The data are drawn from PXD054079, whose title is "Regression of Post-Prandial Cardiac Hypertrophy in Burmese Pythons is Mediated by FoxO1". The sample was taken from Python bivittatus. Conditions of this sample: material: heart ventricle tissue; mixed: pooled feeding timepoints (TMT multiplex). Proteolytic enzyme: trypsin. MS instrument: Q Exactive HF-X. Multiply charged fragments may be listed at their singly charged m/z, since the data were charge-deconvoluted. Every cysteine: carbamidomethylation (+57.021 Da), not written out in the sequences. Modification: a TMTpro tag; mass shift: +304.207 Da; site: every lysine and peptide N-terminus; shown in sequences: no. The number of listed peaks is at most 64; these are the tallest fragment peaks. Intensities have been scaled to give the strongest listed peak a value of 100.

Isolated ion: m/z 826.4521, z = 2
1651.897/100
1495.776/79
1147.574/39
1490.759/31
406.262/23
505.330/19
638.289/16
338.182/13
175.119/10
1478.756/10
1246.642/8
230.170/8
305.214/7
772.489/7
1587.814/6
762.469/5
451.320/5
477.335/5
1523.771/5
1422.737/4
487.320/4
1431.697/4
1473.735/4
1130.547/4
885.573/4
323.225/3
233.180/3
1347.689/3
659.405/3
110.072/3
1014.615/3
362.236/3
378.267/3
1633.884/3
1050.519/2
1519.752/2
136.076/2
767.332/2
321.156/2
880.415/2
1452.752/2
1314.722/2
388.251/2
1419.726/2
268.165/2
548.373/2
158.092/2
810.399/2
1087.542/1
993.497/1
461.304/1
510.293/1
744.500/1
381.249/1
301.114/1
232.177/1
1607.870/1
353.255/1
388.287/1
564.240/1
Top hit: TVPGLIEGNEYR, confident
Mods: only the fixed ones | Molecular formula: C67[13C]7H119N17[15N]2O23 | Precursor error: -0.3 ppm | Bonds covered: 9 of 11 | Species: Python bivittatus | Cleavage: one end was not made by the enzyme
Fragment assignments: 1651.90 = p, 1147.57 = y10, 406.26 = b1, 505.33 = b2, 638.29 = y5, 338.18 = y2, 175.12 = y1, 1246.64 = y11, 305.21 = intact tag, 772.49 = b5, 477.34 = a2, 487.32 = b2-H2O, 1130.55 = y10-NH3, 885.57 = b6, 659.41 = b4, 1014.62 = b7, 378.27 = a1, 1050.52 = y9, 136.08 = imm(Y), 767.33 = y6, 321.16 = y2-NH3, 880.42 = y7, 1314.72 = b10, 268.17 = int PGL, 158.09 = y1-NH3, 993.50 = y8, 510.29 = int PGLIE, 381.25 = int PGLI, 301.11 = int EGN, 564.24 = y4-NH3